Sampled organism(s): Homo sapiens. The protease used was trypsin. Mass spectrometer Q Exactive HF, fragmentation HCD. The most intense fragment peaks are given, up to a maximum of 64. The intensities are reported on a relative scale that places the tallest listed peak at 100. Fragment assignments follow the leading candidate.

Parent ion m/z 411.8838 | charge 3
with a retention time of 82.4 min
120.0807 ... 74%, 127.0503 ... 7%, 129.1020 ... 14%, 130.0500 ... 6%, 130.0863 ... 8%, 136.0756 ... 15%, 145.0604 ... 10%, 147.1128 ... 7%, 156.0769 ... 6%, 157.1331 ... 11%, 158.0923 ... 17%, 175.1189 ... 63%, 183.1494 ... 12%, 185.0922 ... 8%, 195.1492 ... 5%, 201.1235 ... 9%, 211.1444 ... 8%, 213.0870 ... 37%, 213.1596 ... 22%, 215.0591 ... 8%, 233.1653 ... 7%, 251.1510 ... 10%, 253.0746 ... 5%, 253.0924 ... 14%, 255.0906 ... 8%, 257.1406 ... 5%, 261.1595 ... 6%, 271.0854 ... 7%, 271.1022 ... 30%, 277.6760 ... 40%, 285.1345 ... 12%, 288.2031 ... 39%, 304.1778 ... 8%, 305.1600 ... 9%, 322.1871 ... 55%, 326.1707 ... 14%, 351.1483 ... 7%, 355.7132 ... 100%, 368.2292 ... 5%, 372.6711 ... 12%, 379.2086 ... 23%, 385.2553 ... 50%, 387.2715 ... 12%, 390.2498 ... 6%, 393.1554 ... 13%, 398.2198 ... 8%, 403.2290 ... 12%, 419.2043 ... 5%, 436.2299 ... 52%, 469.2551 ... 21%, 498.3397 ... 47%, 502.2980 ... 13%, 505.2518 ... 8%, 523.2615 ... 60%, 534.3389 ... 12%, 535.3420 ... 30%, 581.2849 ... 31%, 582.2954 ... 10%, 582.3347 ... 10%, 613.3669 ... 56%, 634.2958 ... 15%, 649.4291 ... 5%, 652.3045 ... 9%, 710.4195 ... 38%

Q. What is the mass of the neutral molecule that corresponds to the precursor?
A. 1232.630 Da; that is (m/z − 1.00728) times 3.

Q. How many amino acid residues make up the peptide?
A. Its length is 11 residues.

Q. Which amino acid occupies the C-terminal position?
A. R, that is, arginine.

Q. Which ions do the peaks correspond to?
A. 175.12: y(1) +R | 379.21: y(3) +GF | 436.23: y(4) +G | 523.26: y(5) +S | 652.30: y(6) +E | 322.19: b(3) +ALH | 469.26: b(4) +F | 582.33: b(5) +L | 158.09: y(1)-NH3 | 305.16: y(2)-NH3 | 419.20: y(4)-NH3 | 505.25: y(5)-H2O | 634.30: y(6)-H2O | 304.18: b(3)-H2O | 157.13: a(2) | 398.22: LHF internal | 120.08: F immonium

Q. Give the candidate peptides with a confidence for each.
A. ALHFLESGGFR
Chance of being right: 0.99
Next best: none found